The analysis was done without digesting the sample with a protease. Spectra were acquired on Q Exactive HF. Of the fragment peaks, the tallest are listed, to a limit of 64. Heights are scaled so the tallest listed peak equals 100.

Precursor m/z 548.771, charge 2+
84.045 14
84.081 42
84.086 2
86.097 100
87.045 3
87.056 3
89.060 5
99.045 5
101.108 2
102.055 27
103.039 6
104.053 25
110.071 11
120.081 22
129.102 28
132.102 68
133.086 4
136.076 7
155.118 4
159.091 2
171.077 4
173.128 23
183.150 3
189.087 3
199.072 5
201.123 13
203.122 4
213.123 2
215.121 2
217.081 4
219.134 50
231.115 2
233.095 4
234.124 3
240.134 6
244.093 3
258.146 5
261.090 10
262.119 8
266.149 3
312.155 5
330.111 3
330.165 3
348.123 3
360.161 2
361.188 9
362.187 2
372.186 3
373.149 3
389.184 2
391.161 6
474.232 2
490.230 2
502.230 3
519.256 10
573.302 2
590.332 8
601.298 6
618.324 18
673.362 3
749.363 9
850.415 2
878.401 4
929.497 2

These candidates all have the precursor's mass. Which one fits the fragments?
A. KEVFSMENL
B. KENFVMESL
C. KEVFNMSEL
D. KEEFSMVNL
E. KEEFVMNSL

Chosen: B (KENFVMESL). Matched b and y ions stand at 2 for A, 8 for B, 4 for C, 2 for D and 4 for E.

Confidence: near certain, 99%
Ion assignments: 84.045 = imm. E-H2O; 84.081 = imm. K-NH3; 86.097 = imm. L/I; 87.056 = imm. N; 101.108 = a1; 102.055 = imm. E; 104.053 = imm. M; 120.081 = imm. F; 132.102 = y1; 189.087 = ES-CO internal; 199.072 = ES-H2O internal; 201.123 = y2-H2O; 203.122 = VM-CO internal; 217.081 = ES internal; 219.134 = y2; 231.115 = VM internal; 233.095 = ME-CO internal; 234.124 = NF-CO internal; 240.134 = b2-H2O; 244.093 = EN internal; 258.146 = b2; 261.090 = ME internal; 262.119 = NF internal; 330.111 = MES-H2O internal; 330.165 = y3-H2O; 348.123 = MES internal; 360.161 = VME internal; 361.188 = NFV internal; 372.186 = b3; 373.149 = ENF-H2O internal; 391.161 = ENF internal; 490.230 = ENFV internal; 502.230 = b4-NH3; 519.256 = b4; 590.332 = a5; 601.298 = b5-NH3; 618.324 = b5; 749.363 = b6; 850.415 = a7; 878.401 = b7